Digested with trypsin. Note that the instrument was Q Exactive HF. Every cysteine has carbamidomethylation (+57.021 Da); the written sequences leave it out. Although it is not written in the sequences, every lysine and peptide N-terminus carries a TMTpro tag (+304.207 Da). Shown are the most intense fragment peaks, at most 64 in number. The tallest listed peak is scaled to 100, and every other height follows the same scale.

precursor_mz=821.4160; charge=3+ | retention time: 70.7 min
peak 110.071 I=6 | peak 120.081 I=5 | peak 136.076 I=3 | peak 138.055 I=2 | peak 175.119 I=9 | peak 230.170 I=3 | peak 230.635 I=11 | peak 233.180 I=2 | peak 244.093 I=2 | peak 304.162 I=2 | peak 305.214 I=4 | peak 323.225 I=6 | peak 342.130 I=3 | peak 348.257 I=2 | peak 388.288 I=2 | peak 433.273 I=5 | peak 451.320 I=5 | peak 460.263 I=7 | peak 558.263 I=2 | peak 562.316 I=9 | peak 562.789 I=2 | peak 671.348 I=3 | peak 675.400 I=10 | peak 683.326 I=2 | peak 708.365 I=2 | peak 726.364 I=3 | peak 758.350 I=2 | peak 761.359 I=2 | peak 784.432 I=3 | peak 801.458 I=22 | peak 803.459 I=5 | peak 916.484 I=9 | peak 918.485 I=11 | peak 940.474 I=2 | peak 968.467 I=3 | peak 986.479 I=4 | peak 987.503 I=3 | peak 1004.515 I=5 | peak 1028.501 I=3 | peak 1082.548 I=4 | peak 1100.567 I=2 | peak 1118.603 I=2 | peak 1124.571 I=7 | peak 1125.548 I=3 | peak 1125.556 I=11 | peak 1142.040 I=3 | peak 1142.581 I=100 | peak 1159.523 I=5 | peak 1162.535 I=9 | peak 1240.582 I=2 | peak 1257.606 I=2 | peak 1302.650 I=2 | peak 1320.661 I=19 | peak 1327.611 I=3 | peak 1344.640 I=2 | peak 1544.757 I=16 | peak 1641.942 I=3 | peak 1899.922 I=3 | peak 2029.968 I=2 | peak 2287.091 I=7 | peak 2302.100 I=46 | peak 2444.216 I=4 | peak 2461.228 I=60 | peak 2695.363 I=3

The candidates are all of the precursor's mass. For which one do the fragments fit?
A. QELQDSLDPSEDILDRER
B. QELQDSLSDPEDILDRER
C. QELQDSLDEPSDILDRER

Answer: B (QELQDSLSDPEDILDRER). In terms of matched b and y ions, the counts are 15 for A, 18 for B and 16 for C.

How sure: confident, 99%
Annotation: y9+ = 1142.581, y6+ = 801.458, b9+ = 1320.661, y13+ = 1544.757, y9-NH3+ = 1125.556, y3++ = 230.635, b5+ = 918.485, b3+ = 675.400, b2+ = 562.316, y1+ = 175.119, y7+ = 916.484, y9-H2O+ = 1124.571, y3+ = 460.263, b4+ = 803.459, b1+ = 433.273, cleaved tag = 305.214, y6-NH3+ = 784.432, internal-DPE = 342.130, y11-NH3+ = 1327.611, b6-H2O+ = 987.503, y8-NH3+ = 1028.501, y5-NH3+ = 671.348, b7+ = 1118.603, y11+ = 1344.640, internal-PEDILD = 683.326, y4-NH3+ = 558.263, internal-QD = 244.093, y10-NH3+ = 1240.582, y10+ = 1257.606, y9-H2O++ = 562.789, b9-H2O+ = 1302.650, y2+ = 304.162, y17+ = 2029.968